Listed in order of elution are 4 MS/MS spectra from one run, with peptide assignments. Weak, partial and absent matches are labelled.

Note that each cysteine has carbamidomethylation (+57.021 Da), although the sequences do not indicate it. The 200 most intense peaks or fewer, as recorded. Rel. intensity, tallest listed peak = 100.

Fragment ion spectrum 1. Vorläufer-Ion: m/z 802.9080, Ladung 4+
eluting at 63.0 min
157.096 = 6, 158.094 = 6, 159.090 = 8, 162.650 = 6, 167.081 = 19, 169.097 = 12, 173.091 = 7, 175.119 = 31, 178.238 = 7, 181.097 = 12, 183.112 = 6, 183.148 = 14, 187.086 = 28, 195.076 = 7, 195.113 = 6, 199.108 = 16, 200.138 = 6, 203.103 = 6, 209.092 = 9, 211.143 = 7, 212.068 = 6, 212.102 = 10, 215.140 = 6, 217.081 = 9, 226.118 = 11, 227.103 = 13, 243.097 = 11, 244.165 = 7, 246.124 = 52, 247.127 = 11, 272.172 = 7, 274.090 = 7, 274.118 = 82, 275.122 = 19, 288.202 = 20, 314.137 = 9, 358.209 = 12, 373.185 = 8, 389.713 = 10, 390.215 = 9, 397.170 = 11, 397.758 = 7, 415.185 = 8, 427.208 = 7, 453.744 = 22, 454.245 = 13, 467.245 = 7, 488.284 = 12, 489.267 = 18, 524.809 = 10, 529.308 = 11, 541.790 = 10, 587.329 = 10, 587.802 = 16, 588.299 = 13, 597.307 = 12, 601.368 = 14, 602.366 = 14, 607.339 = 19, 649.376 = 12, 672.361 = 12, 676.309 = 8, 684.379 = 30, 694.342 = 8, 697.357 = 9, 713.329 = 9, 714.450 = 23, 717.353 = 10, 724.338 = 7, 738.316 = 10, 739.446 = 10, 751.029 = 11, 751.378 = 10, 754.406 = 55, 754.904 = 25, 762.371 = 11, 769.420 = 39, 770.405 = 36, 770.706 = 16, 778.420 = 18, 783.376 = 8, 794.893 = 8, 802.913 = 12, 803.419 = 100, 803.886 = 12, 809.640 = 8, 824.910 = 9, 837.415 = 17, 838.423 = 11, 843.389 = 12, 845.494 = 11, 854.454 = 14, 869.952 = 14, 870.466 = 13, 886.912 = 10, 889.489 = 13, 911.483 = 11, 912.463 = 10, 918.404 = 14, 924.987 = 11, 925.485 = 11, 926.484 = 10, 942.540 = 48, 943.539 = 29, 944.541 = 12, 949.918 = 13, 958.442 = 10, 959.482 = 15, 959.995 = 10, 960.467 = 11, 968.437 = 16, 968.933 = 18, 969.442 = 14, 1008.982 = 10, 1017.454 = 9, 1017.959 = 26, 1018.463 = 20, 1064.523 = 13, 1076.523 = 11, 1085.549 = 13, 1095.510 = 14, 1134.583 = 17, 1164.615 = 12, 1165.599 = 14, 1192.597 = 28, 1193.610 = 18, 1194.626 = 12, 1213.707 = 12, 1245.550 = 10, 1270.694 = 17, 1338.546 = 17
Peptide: LRLEHEQASQPT[Phospho]PEKAQQN[Deamidated]PMLLAELR
Est. probability: 0.40
Lower-ranked matches: LRLEHEQASQPT[Phospho]PEKAQQNPMLLAELR via the M+1 peak [0.20]; LRLEHEQAS[Phospho]QPTPEKAQQNPMLLAELR via the M+1 peak [0.10]; LRLEHEQASQPT[Phospho]PEKAQ[Deamidated]QNPMLLAELR [0.10]; something else [0.20]
Assigned peaks for the first candidate: 175.119 [y1+], 288.202 [y2+], 488.284 [y4+], 601.368 [y5+], 714.450 [y6+], 845.494 [y7+], 942.540 [y8+], 869.952 [y15++], 960.467 [y16++], 1008.982 [y17++], 649.376 [b5+], 778.420 [b6+], 389.713 [b6++], 453.744 [b7++], 489.267 [b8++], 1192.597 [b10+], 1076.523 [b18++], 158.094 [y1-NH3+], 911.483 [y16-H3PO4++], 1064.523 [y18-NH3++], 587.802 [b10-H2O++], 1164.615 [a10+], 390.215 [b6++ M+1], 454.245 [b7++ M+1], 588.299 [b10-H2O++ M+1], 943.539 [y8+ M+1], 944.541 [y8+ M+2], 1193.610 [b10+ M+1]

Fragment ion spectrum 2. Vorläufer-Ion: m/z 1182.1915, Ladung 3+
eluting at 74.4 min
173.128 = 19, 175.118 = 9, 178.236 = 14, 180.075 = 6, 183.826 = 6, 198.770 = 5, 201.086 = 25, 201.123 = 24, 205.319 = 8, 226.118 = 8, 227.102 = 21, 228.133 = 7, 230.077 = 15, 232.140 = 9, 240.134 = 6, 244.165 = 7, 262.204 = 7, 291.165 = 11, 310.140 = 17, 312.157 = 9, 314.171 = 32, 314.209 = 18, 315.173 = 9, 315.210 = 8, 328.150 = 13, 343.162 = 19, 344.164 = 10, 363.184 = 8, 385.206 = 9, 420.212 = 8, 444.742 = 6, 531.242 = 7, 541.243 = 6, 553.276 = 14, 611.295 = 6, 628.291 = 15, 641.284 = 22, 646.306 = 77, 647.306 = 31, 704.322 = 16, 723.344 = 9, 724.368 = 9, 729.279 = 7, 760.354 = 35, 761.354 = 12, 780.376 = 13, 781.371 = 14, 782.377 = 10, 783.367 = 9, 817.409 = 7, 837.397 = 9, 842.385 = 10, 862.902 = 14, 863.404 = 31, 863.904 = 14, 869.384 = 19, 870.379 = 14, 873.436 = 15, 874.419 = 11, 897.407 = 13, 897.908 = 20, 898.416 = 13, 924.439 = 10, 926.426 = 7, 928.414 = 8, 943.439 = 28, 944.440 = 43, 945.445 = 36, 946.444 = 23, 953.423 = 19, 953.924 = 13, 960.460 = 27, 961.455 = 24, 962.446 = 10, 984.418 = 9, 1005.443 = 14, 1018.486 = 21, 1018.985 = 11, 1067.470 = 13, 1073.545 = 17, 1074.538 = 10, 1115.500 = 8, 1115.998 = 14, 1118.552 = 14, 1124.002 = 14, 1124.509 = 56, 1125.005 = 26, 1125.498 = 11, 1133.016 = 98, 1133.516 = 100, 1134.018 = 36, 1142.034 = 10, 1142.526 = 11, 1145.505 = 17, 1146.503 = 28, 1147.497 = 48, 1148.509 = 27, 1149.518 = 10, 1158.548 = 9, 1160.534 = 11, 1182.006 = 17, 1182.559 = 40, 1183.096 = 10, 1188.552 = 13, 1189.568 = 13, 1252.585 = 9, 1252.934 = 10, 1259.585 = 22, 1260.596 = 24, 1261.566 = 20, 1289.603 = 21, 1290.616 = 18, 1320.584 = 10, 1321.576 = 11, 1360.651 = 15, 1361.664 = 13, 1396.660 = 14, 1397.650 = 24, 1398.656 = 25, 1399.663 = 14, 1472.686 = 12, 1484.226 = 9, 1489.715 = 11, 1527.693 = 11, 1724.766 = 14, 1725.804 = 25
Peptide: AELAPETTET[Phospho]PVET[Phospho]PETVQATDLSLNPEEGSK via the M+1 peak
Est. probability: 0.30
Lower-ranked matches: AELAPETTETPVET[Phospho]PET[Phospho]VQATDLSLNPEEGSK via the M+1 peak [0.10]; AELAPETT[Phospho]ETPVET[Phospho]PETVQATDLSLNPEEGSK via the M+1 peak [0.10]; AELAPET[Phospho]TETPVET[Phospho]PETVQATDLSLNPEEGSK via the M+1 peak [0.10]; something else [0.40]
Assigned peaks for the first candidate: 291.165 [y3+], 420.212 [y4+], 646.306 [y6+], 760.354 [y7+], 873.436 [y8+], 960.460 [y9+], 1073.545 [y10+], 1188.552 [y11+], 1289.603 [y12+], 1360.651 [y13+], 201.086 [b2+], 314.171 [b3+], 385.206 [b4+], 611.295 [b6+], 531.242 [y5-H2O+], 628.291 [y6-H2O+], 943.439 [y9-NH3+], 1252.585 [y23-H3PO4++], 924.439 [b9-H2O+], 310.140 [internal-PET-H2O], 314.209 [internal-LSL], 328.150 [internal-PET], 315.173 [b3+ M+1], 315.210 [internal-LSL M+1], 647.306 [y6+ M+1], 761.354 [y7+ M+1], 944.440 [y9-NH3+ M+1], 945.445 [y9-NH3+ M+2], 946.444 [y9-NH3+ M+3], 961.455 [y9+ M+1], 1290.616 [y12+ M+1], 1361.664 [y13+ M+1]

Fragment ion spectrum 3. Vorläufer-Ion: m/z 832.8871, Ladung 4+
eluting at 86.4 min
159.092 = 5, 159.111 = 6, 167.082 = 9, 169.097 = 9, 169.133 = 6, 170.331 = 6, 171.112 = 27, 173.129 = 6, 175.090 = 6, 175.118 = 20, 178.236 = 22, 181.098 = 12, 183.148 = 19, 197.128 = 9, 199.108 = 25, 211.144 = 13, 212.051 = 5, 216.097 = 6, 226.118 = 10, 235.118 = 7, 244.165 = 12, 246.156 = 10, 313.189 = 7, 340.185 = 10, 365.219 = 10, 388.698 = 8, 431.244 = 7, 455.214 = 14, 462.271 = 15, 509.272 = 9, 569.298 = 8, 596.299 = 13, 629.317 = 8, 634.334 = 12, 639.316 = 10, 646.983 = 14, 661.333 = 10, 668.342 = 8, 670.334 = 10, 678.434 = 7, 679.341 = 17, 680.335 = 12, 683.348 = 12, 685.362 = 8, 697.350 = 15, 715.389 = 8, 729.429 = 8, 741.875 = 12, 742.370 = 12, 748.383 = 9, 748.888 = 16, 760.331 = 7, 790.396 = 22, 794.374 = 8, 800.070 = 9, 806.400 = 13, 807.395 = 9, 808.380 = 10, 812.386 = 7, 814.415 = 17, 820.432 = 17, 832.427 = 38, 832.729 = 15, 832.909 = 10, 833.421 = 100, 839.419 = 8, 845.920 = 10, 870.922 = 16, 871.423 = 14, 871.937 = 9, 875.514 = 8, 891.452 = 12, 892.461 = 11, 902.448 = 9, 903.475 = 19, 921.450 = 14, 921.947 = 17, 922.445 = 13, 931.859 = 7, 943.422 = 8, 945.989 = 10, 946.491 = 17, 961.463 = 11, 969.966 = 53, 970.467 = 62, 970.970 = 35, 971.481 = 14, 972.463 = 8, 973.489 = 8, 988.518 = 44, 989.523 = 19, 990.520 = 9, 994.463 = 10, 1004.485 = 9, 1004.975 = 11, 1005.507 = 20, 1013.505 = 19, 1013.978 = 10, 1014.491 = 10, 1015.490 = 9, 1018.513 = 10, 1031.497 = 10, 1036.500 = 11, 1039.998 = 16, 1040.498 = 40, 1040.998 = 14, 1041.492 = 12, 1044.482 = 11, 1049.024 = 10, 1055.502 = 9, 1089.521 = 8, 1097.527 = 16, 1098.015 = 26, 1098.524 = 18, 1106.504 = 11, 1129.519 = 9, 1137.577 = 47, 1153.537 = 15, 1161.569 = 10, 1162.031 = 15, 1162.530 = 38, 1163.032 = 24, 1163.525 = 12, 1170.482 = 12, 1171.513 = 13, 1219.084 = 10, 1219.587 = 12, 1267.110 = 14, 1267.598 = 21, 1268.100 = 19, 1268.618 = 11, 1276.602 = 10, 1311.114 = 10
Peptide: TPPSNLSPIEDAS[Phospho]PTEELRQAAEMEELHR via the M+1 peak
Est. probability: 0.95
Theoretical neutral mass: 3326.5126 Da
Assigned peaks: 175.118 [y1+], 683.348 [y5+], 943.422 [y7+], 741.875 [y12++], 806.400 [y13++], 870.922 [y14++], 921.450 [y15++], 969.966 [y16++], 646.983 [y16+++], 199.108 [b2+], 697.350 [b7+], 961.463 [y16-NH3++], 1004.485 [y17-H3PO4++], 1039.998 [y18-H3PO4++], 1097.527 [y19-H3PO4++], 1162.031 [y20-H3PO4++], 1267.110 [y22-H3PO4++], 181.098 [b2-H2O+], 679.341 [b7-H2O+], 680.335 [b7-NH3+], 1018.513 [b10-H2O+], 171.112 [a2+], 340.185 [internal-PIE], 455.214 [internal-PIED], 509.272 [internal-PPSNL], 596.299 [internal-PPSNLS], 742.370 [y12++ M+1], 871.423 [y14++ M+1], 921.947 [y15++ M+1], 922.445 [y15++ M+2], 970.467 [y16++ M+1], 970.970 [y16++ M+2], 971.481 [y16++ M+3], 1040.498 [y18-H3PO4++ M+1], 1040.998 [y18-H3PO4++ M+2], 1041.492 [y18-H3PO4++ M+3], 1162.530 [y20-H3PO4++ M+1], 1163.032 [y20-H3PO4++ M+2], 1163.525 [y20-H3PO4++ M+3]

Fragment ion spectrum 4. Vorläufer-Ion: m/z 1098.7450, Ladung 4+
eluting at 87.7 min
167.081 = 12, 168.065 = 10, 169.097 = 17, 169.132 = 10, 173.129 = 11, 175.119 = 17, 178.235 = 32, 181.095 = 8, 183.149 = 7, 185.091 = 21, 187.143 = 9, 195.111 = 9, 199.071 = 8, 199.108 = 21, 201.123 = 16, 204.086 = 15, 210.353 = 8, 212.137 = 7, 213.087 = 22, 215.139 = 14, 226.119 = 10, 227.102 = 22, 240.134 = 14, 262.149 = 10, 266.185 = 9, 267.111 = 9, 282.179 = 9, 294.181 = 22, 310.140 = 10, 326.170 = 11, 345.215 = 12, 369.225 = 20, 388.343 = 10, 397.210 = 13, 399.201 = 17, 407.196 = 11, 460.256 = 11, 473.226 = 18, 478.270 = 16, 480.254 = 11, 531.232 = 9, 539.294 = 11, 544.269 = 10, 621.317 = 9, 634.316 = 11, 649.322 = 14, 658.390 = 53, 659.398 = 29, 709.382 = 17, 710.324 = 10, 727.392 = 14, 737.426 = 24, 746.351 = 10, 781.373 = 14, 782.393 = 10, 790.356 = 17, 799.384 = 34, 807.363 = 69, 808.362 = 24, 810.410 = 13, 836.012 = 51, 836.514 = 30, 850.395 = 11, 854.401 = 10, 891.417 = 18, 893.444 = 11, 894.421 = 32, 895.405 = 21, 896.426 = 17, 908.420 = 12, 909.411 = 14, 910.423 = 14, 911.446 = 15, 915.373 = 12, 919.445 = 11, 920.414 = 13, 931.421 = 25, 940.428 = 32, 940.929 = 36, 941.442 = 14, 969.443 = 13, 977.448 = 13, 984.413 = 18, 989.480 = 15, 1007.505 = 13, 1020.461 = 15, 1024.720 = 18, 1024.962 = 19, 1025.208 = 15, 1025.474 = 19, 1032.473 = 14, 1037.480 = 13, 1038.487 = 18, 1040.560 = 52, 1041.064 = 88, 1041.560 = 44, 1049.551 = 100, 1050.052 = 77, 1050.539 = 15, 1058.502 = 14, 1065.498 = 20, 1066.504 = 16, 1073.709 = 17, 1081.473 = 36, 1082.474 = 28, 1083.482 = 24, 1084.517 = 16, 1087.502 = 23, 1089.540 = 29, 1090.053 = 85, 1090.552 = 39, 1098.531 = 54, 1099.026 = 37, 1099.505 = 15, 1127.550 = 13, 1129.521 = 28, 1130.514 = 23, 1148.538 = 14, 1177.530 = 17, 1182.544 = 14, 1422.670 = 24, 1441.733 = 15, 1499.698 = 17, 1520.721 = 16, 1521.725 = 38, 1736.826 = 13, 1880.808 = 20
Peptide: EGGHPALHPPPELCSQGDPPVPS[Phospho]PPPDLESYFTPPST[Phospho]PTK via the M+2 peak
Est. probability: 0.60
Lower-ranked matches: EGGHPALHPPPELCSQGDPPVPS[Phospho]PPPDLESYFTPPS[Phospho]TPTK via the M+2 peak [0.20]; something else [0.20]
Assigned peaks for the first candidate: 345.215 [y3+], 710.324 [y6+], 807.363 [y7+], 908.420 [y8+], 977.448 [y17++], 799.384 [b8+], 896.426 [b9+], 407.196 [b12+++], 790.356 [b15++], 854.401 [b16++], 940.428 [b18++], 1037.480 [b20++], 709.382 [y7-H3PO4+], 920.414 [y16-NH3++], 531.232 [b6-H2O+], 781.373 [b8-H2O+], 931.421 [b18-H2O++], 1880.808 [b35-NH3++], 808.362 [y7+ M+1], 940.929 [b18++ M+1]

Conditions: Sample species: Mus musculus. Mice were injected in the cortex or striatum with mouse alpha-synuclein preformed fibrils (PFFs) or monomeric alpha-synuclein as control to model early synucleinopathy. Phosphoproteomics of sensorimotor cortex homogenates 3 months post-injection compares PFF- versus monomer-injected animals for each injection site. Conditions of this sample: strain: C57; material: sensorimotor cortex homogenate; treatment: alpha-synuclein preformed fibrils; time: 3 months post-injection; extract: phosphopeptide enrichment (PolyMAC). Enzyme: trypsin. Instrument: Orbitrap Fusion Lumos; fragmentation: HCD.